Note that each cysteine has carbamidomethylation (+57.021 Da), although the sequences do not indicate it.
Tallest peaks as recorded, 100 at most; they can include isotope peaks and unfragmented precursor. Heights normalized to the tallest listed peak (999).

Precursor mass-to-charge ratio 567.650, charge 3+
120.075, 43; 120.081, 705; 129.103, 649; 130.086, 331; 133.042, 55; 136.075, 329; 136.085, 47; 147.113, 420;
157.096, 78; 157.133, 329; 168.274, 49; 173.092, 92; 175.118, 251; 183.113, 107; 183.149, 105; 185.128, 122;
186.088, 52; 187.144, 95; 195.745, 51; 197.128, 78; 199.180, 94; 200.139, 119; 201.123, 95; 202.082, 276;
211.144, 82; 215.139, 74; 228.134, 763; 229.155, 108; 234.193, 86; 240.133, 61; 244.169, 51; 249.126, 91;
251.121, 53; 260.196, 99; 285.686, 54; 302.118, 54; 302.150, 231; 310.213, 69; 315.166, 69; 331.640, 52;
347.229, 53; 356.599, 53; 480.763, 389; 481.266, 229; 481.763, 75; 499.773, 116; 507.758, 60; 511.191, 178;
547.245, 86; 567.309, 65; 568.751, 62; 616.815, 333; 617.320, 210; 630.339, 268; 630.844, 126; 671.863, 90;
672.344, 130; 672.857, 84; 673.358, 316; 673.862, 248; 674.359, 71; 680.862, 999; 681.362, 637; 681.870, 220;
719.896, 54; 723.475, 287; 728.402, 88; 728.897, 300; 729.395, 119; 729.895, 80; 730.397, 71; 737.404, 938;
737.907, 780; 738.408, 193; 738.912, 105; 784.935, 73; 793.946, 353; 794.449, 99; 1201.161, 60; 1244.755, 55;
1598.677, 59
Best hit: (carb)-ALLTLADGRRDESLK
Probability correct: 99%
Monoisotopic mass: 1699.9217 Da; Share of listed intensity explained: 61%; Source protein: Annexin A3 (ANXA3, P12429); Residues: 155-169; Taxon: Homo sapiens; Order not fixed by the main ion series: L5-D7, G8-E12
Assignments:
- y1-H2O, 129.103
- y1-NH3, 130.086
- y1, 147.113
- LA-CO internal, 157.133
- SL-H2O internal, 183.113
- LA internal, 185.128
- LT-CO internal, 187.144
- LT-H2O internal, 197.128
- a2, 200.139
- SL internal, 201.123
- LT internal, 215.139
- b2, 228.134
- y2, 260.196
- y3, 347.229
- y8++, 480.763
- y8++ 13C, 481.266
- y11++, 630.339
- y11++ 13C, 630.844
- y12-H2O++, 671.863
- y12-NH3++, 672.344
- y12++, 680.862
- y12++ 13C, 681.362
- y13-H2O++, 728.402
- y13-NH3++, 728.897
- y13-NH3++ 13C, 729.395
- y13-NH3++ 13C2, 729.895
- y13-NH3++ 13C3, 730.397
- y13++, 737.404
- y13++ 13C, 737.907
- y13++ 13C2, 738.408
- y13++ 13C3, 738.912
- y14-H2O++, 784.935
- y14++, 793.946
- y14++ 13C, 794.449

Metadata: The origin of the sample is Homo sapiens. Sample conditions: material: lung tissue; clinical group: lung squamous cell carcinoma tumor; method: label-free LC-MS/MS, Q Exactive, basic reversed-phase fractionation; fraction: bRPLC fraction 07. Cleavage enzyme: trypsin. MS2 fragmentation method: HCD.